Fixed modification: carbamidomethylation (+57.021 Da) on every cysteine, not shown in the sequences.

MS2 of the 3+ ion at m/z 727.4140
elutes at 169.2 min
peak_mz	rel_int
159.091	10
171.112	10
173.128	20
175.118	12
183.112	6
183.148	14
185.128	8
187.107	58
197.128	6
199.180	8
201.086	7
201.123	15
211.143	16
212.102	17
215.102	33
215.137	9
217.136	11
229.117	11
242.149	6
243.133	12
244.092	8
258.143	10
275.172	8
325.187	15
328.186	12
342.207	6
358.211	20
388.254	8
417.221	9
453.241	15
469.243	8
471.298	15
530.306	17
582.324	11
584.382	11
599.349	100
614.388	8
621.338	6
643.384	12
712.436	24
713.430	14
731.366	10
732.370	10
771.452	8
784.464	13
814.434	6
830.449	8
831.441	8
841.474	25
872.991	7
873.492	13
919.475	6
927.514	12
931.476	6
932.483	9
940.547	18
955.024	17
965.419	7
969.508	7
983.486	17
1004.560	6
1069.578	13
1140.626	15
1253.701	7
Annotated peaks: 275.172: y2+; 388.254: y3+; 599.349: y5+; 712.436: y6+; 841.474: y7+; 940.547: y8+; 1069.578: y9+; 1140.626: y10+; 1253.701: y11+; 215.102: b2+; 328.186: b3+; 814.434: b7+; 927.514: b8+; 258.143: y2-NH3+; 582.324: y5-NH3+; 187.107: a2+; 183.148: int(PL-CO); 185.128: int(LA); 201.086: int(AE); 201.123: int(EV-CO); 211.143: int(PL); 212.102: int(PN); 215.137: int(IE-CO); 229.117: int(EV); 242.149: int(IQ); 243.133: int(IE); 325.187: int(IPN); 358.211: int(PLF); 453.241: int(PNIQ); 471.298: int(PLFL); 584.382: int(PLFLL)
Call: DVIEPLFLLAEVEIPNIQK
Probability correct: 0.99
Not ruled out: none
Modified residues: none; Elemental formula: C102H166N22O30; Theoretical neutral mass: 2179.2140 Da; Matched intensity: 63%; Bond coverage: 12 of 18; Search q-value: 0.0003; Protein match: Rho GTPase-activating protein 44 (Arhgap44, Q5SSM3); Position in protein: 119-137; Taxon: Mus musculus; Precursor neutral mass: 2179.220 Da

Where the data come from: Organism: Mus musculus. Proteolysis was carried out with trypsin. Precursors were fragmented using HCD; instrument: Q Exactive Plus.